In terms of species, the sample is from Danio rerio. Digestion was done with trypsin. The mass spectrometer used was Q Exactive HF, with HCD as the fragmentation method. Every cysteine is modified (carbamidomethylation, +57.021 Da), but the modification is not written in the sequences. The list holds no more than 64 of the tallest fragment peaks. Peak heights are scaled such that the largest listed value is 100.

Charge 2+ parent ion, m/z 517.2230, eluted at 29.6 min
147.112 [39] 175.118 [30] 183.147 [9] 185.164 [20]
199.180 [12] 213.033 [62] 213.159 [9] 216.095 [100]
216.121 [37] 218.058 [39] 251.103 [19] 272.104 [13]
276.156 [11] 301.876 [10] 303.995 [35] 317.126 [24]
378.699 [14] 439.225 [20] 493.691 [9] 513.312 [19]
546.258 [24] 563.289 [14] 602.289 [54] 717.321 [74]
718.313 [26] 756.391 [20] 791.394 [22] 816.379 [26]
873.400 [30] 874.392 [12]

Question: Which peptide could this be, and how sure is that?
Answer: CGVDYYTR
Probability: 0.99

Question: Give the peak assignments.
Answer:
  175.118 y(1)
  218.058 b(2)
  317.126 b(3)
  439.225 y(3)
  602.289 y(4)
  717.321 y(5)
  816.379 y(6)
  873.400 y(7)

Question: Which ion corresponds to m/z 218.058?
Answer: The peak at m/z 218.058 is assigned to b(2), which represents the first 2 residues (CG), charge 1+.